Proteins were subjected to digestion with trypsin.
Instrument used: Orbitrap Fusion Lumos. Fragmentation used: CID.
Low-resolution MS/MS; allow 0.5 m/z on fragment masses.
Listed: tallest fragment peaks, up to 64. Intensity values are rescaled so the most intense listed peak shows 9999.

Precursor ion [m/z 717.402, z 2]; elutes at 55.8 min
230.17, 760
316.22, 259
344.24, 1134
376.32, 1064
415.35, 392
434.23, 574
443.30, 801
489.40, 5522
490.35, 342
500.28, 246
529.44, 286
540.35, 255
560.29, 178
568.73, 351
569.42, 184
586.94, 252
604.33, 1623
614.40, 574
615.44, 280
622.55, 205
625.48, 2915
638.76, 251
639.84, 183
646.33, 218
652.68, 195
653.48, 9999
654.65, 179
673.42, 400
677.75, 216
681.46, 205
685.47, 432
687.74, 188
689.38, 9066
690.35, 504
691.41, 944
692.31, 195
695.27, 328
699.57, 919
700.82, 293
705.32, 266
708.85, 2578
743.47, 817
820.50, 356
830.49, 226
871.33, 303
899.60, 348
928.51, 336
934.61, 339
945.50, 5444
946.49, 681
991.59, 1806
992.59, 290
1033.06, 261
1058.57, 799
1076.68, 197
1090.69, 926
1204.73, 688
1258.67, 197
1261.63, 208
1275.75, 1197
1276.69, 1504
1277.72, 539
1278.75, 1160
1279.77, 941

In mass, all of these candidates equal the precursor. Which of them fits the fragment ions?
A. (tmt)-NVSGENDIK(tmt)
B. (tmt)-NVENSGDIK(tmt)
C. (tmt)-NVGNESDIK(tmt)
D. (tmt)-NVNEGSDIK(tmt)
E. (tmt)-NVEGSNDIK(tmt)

Answer: C
The b and y ion matches total 11 for A, 10 for B, 16 for C, 12 for D and 10 for E.

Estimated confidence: almost certain, 99%
Labelled peaks: 316.22 -> a1, 344.24 -> b1, 376.32 -> y1, 415.35 -> a2, 443.30 -> b2, 489.40 -> y2, 490.35 -> y2 isotope, 500.28 -> b3, 604.33 -> y3, 614.40 -> b4, 615.44 -> b4 isotope, 673.42 -> y4-18, 691.41 -> y4, 692.31 -> y4 isotope, 743.47 -> b5, 820.50 -> y5, 830.49 -> b6, 928.51 -> b7-17, 934.61 -> y6, 945.50 -> b7, 946.49 -> b7 isotope, 991.59 -> y7, 992.59 -> y7 isotope, 1058.57 -> b8, 1090.69 -> y8